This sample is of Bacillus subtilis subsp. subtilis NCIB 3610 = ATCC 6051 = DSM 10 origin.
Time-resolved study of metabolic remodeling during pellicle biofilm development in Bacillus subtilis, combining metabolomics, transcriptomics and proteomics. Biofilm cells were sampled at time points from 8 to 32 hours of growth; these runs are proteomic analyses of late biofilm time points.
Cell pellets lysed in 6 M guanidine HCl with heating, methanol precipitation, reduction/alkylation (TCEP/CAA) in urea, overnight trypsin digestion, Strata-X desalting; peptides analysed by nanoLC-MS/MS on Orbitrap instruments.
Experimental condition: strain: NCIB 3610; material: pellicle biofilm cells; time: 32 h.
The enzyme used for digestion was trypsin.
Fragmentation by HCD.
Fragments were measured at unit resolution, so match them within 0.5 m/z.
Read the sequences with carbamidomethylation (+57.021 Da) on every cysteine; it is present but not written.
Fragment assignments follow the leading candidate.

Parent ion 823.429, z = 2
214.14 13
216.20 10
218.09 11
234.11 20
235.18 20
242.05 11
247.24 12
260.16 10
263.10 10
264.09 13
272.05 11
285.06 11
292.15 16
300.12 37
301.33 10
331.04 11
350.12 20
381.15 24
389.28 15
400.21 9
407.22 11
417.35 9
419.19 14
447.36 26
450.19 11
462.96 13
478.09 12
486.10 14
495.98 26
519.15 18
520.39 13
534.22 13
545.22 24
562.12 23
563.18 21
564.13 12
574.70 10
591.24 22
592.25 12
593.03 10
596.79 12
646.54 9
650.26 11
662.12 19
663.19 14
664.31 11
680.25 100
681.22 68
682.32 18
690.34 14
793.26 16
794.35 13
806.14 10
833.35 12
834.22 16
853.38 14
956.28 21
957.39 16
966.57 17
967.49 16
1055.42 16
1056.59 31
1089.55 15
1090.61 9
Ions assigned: 234.11 y2, 264.09 a2, 292.15 b2, 381.15 y3, 407.22 b3, 450.19 a4, 478.09 b4, 495.98 y4, 591.24 b5, 592.25 b5 M+1, 680.25 y6, 690.34 b6, 793.26 y7, 853.38 b7, 956.28 y8, 957.39 y8 M+1, 966.57 b8, 1055.42 y9
Putative IDs:
  KYDAIVYIPSDFSK	99%
Modified residues: none
Monoisotopic mass: 1644.8399 Da
Share of listed intensity explained: 34%
Bond coverage: 10 of 13
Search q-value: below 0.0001
Source protein: ESX secretion system protein YueB (yueB, O32101)
Taxon: Bacillus subtilis
Neutral mass: 1644.843 Da
Order not fixed by the main ion series: K1-Y2, P9-S10, S13-K14